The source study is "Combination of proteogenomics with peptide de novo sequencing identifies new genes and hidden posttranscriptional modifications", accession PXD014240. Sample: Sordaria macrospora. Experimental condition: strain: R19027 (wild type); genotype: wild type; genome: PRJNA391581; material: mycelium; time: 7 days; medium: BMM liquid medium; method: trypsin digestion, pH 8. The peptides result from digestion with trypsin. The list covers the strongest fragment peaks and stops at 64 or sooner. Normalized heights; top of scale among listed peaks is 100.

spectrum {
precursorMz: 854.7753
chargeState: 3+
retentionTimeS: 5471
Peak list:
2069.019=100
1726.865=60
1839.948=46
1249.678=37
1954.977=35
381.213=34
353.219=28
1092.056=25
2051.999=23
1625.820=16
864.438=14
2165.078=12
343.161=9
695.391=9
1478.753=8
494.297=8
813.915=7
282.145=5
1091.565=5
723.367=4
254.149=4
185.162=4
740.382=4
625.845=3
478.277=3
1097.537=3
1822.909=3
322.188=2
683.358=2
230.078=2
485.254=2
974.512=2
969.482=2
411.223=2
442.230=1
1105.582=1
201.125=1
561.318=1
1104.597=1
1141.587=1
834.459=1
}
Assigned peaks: y3 +FYR at 485.254, y5 +PI at 695.391, y9^2 at 561.318, y10 +Q at 1249.678, y12 +ND at 1478.753, y13 +F at 1625.820, y14 +T at 1726.865, y15 +I at 1839.948, y16 +D at 1954.977, y17 +N at 2069.019, y18^2 +L at 1091.565, b3 +[Glu->pyro-Glu]-EGI at 282.145, b4 +V at 381.213, b5 +L at 494.297, b7 +ND at 723.367, y6-NH3 at 834.459, y9-NH3 at 1104.597, y15-NH3 at 1822.909, y16-NH3^2 at 969.482, y17-NH3 at 2051.999, y18-NH3 at 2165.078, a3 at 254.149, a4 at 353.219, int. ND at 230.078, int. LND at 343.161, int. VLND at 442.230
Peptide: [Glu->pyro-Glu]-EGIVLNDITFNDQGNVRPIFYR (prob. 0.70)